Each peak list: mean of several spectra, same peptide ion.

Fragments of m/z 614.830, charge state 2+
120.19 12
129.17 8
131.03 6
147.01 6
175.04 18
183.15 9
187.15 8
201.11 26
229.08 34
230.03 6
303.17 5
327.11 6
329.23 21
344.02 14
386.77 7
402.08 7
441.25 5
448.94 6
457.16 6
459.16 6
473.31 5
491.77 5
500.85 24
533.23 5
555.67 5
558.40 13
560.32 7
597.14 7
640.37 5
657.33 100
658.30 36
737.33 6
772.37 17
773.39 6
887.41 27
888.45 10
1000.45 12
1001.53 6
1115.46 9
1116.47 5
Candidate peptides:
  LDLDDPSAVKR (confidence 0.99)
Modifications: none
Elemental formula: C52H89N15O19
Calculated mass: 1227.6459 Da
Backbone bonds with an ion: 10 of 10
Order not fixed by the main ion series: none
Fragment annotation: 175.04 is y1, 201.11 is a2, 229.08 is b2, 303.17 is y2, 329.23 is y6^2, 386.77 is y7^2, 402.08 is y3, 457.16 is b4, 473.31 is y4, 491.77 is y9-H2O^2, 500.85 is y9^2, 558.40 is y10^2, 560.32 is y5, 640.37 is y6-NH3, 657.33 is y6, 658.30 is y6 iso1, 772.37 is y7, 773.39 is y7 iso1, 887.41 is y8, 888.45 is y8 iso1, 1000.45 is y9, 1001.53 is y9 iso1, 1115.46 is y10, 1116.47 is y10 iso1

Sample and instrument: The sample analysed here came from Zea mays. Fragmentation method: HCD. MS2 resolution: low (0.5 m/z tolerance).